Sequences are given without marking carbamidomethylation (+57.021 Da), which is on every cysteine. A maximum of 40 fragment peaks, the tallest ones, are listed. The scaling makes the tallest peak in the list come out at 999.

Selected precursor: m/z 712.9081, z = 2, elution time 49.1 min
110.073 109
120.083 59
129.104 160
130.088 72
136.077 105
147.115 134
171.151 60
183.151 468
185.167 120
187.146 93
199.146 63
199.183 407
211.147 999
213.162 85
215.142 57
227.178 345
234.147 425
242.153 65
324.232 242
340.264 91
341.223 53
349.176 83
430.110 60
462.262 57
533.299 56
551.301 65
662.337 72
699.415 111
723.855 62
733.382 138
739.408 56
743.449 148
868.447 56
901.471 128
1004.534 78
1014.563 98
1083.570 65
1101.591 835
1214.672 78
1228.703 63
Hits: {"PLLPGTIAGEIESK": "firm, 98%"}
Error: +6.6 ppm; Bonds covered: 7 of 13; Protein match: Integrin beta-8 (ITGB8, P26012); Protein positions: 356-369; Species: Homo sapiens; Observed mass: 1423.802 Da; Order taken from the database: P1-L2, G5-I7, G9-E12
Matched peaks: 129.104 -> y1-H2O+, 130.088 -> y1-NH3+, 147.115 -> y1+, 183.151 -> a2+, 187.146 -> internal TI-CO, 199.183 -> internal LL-CO, 211.147 -> b2+, 215.142 -> internal TI, 227.178 -> internal LL, 234.147 -> y2+, 242.153 -> internal IAG, 324.232 -> b3+, 551.301 -> y11++, 662.337 -> y6+, 733.382 -> y7+, 1004.534 -> y10+, 1083.570 -> y11-H2O+, 1101.591 -> y11+, 1214.672 -> y12+

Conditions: Source species: Homo sapiens. Ions fragmented via HCD.